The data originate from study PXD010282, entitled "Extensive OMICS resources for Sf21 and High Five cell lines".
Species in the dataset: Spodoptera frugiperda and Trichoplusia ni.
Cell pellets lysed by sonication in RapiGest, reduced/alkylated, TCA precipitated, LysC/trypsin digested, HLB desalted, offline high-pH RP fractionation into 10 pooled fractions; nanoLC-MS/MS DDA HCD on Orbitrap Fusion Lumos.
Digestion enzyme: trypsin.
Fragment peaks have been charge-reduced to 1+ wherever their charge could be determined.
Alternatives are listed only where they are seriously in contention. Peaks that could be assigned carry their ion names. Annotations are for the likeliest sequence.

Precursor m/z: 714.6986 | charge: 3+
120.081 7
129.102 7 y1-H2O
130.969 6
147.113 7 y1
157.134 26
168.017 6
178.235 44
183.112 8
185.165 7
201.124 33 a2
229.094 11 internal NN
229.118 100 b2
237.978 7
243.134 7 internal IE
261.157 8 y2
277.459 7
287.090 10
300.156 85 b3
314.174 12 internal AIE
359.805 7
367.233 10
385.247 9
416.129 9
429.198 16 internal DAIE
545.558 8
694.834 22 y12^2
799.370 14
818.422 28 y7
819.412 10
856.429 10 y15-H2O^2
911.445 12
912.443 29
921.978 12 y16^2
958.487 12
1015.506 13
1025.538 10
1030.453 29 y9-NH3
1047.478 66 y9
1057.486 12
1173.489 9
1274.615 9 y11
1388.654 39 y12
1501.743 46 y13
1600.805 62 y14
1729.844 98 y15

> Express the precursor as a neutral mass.
Applying (m/z − 1.00728) × 3 yields 2141.074 Da.

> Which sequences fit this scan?
IDAIEVINNINDSRNEANK
Reliability: firm

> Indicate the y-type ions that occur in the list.
y1, y2, y7, y9, y11, y12, y13, y14, y15 and y16.

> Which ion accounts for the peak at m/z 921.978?
The ion y16^2 accounts for m/z 921.978: the last 16 residues (IEVINNINDSRNEANK), charge 2+.

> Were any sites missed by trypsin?
Total missed: 1 (after R14).

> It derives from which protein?
Uncharacterized protein LOC113494796 (LOC113494796, A0A7E5VL84, Trichoplusia ni), residues 1121 to 1139.